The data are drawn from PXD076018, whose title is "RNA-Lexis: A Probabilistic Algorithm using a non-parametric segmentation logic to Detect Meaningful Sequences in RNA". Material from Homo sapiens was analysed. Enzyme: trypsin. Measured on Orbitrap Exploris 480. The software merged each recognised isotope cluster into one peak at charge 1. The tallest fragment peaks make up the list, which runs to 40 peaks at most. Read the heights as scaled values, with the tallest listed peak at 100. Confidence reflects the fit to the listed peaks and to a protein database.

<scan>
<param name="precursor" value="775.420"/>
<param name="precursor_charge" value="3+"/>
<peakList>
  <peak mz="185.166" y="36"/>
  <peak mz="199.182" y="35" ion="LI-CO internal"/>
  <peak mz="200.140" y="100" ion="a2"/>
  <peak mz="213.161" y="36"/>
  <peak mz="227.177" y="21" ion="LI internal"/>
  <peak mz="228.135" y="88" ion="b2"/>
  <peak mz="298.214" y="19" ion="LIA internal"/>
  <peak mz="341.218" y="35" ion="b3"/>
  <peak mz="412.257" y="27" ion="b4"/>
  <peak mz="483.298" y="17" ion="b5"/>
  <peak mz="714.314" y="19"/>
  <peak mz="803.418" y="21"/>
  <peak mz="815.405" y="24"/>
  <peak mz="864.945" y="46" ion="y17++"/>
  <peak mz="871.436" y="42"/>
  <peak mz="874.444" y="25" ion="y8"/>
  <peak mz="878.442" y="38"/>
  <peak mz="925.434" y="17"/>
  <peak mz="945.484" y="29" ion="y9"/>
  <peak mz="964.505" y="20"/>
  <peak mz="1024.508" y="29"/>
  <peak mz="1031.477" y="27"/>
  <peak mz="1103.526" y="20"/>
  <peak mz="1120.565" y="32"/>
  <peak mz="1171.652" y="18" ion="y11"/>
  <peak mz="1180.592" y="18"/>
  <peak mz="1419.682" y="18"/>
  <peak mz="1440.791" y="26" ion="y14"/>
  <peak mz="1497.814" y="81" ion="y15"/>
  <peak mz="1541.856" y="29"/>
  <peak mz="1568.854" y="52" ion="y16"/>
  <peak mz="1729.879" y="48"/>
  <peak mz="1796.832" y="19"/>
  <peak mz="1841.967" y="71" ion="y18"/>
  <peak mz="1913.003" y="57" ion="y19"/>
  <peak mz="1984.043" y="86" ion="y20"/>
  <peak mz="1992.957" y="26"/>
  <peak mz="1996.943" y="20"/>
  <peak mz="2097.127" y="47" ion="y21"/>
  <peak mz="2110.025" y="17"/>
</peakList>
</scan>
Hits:
1. (cam)-GLIAAIC(cam)AGPTALLAHEIGFGSK, 0.65
Precursor neutral mass: 2323.238 Da